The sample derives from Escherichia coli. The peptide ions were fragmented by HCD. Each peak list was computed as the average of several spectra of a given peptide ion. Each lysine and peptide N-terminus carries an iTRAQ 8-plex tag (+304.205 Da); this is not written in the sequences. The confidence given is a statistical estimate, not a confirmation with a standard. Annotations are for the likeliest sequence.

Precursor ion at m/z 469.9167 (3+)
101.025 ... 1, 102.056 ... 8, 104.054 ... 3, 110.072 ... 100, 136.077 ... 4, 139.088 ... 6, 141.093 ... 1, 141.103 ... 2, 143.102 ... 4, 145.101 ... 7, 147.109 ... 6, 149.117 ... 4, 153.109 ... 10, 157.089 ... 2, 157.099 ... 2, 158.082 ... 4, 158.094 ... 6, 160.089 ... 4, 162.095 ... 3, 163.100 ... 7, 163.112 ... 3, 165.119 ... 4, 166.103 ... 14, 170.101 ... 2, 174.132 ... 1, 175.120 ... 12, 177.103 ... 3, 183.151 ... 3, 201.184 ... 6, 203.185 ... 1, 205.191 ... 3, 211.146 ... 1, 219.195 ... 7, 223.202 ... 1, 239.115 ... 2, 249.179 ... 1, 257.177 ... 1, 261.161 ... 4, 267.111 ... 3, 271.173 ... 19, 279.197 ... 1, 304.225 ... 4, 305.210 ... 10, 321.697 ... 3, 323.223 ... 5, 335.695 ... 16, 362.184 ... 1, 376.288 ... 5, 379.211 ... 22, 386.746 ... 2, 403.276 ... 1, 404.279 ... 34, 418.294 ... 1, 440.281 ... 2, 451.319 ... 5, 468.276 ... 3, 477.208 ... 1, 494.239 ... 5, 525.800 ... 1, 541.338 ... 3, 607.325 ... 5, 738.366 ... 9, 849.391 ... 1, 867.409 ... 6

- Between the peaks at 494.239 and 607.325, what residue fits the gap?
  The distance between the peaks is 113.086, which fits the residue mass of leucine or isoleucine (L/I), 113.084.

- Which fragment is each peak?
  175.120: y1 +R; 379.211: y3 +GF; 494.239: y4 +D; 607.325: y5 +L; 738.366: y6 +M; 867.409: y7 +E; 404.279: b1 +V; 541.338: b2 +H; 271.173: b2^2+; 335.695: b3^2+ +E; 158.094: y1-NH3; 362.184: y3-NH3; 477.208: y4-NH3; 849.391: y7-H2O; 376.288: a1; 239.115: int. HE-CO; 267.111: int. HE; 102.056: imm(E); 104.054: imm(M); 110.072: imm(H); 305.210: tag ion

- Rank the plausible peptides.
  * VHEMLDGFR, 0.99

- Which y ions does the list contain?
  y1, y3, y4, y5, y6 and y7.

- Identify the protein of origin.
  DNA protection during starvation protein (dps, P0ABT2), residues 62 to 70.

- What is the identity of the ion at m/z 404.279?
  The annotation at m/z 404.279 is b1, which stands for the first residue (V), charge 1+.